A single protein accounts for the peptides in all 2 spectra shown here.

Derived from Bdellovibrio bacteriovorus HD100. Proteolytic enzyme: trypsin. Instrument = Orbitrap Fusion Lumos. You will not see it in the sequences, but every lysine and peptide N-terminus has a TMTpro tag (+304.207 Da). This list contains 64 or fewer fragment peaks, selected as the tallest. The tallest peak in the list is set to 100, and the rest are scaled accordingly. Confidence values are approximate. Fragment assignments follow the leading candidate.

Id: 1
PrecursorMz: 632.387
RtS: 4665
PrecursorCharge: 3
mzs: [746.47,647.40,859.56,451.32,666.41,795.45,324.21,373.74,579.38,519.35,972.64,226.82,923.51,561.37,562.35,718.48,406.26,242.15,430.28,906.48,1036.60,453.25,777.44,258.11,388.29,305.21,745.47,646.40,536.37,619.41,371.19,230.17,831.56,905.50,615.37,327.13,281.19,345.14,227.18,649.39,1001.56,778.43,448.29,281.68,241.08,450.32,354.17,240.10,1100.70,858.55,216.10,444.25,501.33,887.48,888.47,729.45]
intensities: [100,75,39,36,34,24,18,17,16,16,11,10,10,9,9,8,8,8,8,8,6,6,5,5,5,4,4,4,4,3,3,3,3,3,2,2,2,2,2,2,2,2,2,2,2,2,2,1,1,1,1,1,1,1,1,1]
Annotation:
451.32: y1 +K
579.38: y2 +Q
666.41: y3 +S
795.45: y4 +E
923.51: y5 +Q
1036.60: y6 +L
406.26: b1 +T
519.35: b2 +L
647.40: b3 +Q
746.47: b4 +V
859.56: b5 +I
972.64: b6 +L
1100.70: b7 +Q
562.35: y2-NH3
281.68: y2-NH3 2+
649.39: y3-NH3
777.44: y4-H2O
778.43: y4-NH3
905.50: y5-H2O
906.48: y5-NH3
453.25: y5-H2O 2+
501.33: b2-H2O
729.45: b4-NH3
619.41: a3
718.48: a4
831.56: a5
216.10: internal-SQ
227.18: internal-IL
240.10: internal-QE-H2O
242.15: internal-LQ
258.11: internal-QE
327.13: internal-QES-H2O
345.14: internal-QES
371.19: internal-LQE
305.21: whole tag
Sequence: TLQVILQESQK
Confidence in the match: secure, 99%
Alternative assignments: n/a

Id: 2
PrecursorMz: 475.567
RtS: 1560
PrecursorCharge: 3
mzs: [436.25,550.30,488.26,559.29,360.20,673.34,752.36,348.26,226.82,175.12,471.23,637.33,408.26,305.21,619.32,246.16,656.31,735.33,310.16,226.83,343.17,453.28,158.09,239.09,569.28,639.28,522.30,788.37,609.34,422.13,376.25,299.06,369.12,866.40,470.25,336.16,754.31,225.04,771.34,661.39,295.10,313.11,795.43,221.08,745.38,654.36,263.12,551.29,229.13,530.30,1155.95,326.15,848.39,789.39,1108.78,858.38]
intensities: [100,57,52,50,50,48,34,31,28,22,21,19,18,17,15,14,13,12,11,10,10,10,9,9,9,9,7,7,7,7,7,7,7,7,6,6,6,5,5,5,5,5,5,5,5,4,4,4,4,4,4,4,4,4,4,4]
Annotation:
175.12: y1 +R
246.16: y2 +A
360.20: y3 +N
488.26: y4 +Q
559.29: y5 +A
673.34: y6 +N
788.37: y7 +D
436.25: b1 +M
550.30: b2 +N
637.33: b3 +S
752.36: b4 +D
866.40: b5 +N
158.09: y1-NH3
229.13: y2-NH3
343.17: y3-NH3
470.25: y4-H2O
471.23: y4-NH3
656.31: y6-NH3
771.34: y7-NH3
619.32: b3-H2O
735.33: b4-NH3
848.39: b5-H2O
408.26: a1
522.30: a2
609.34: a3
305.21: whole tag
Sequence: MNSDNAQNAR
Confidence in the match: secure, 99%
Alternative assignments: n/a

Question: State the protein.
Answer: Methyl-accepting chemotaxis protein (trg, Q6MJZ4).

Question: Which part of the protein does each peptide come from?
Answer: MNSDNAQNAR (304-313), TLQVILQESQK (427-437).

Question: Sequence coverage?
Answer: They cover 21 of 512 residues (4%).